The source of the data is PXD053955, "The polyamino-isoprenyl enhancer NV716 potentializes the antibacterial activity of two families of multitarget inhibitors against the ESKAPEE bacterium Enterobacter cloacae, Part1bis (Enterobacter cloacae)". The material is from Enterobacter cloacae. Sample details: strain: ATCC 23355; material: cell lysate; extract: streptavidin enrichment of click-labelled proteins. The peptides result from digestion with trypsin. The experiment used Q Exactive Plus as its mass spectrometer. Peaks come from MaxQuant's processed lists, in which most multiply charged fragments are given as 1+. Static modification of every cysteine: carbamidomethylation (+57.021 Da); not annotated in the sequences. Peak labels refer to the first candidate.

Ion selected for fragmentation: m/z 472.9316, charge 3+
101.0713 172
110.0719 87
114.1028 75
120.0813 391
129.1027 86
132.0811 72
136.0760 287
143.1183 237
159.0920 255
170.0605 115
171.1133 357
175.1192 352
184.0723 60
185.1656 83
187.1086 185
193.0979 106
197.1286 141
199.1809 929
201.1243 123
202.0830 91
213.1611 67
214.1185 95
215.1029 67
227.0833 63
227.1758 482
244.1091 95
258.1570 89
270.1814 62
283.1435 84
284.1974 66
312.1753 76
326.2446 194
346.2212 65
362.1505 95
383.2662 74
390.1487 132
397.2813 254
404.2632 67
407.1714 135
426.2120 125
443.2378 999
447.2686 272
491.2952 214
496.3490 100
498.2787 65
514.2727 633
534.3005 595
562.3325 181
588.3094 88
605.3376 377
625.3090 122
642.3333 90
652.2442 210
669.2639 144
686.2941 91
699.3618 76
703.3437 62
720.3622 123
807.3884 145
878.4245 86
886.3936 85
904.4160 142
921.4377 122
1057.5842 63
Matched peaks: 175.1192 y1+; 346.2212 y2+; 447.2686 y3+; 534.3005 y4+; 605.3376 y5+; 720.3622 y6+; 921.4377 y8+; 227.1758 b2+; 326.2446 b3+; 397.2813 b4+; 496.3490 b5+; 588.3094 y5-NH3+; 703.3437 y6-NH3+; 904.4160 y8-NH3+; 199.1809 a2+; 270.1814 VAV internal; 284.1974 IVA internal; 383.2662 IVAV internal
Candidates, best first:
1. LIVAVNSDASTK(carb)R (0.90)
PTMs: carbamylation on K12; Elemental formula: C59H105N19O21; Precursor mass error: -0.2 ppm; Explained intensity: 37%; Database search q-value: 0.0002; Order not fixed by the main ion series: N6-S7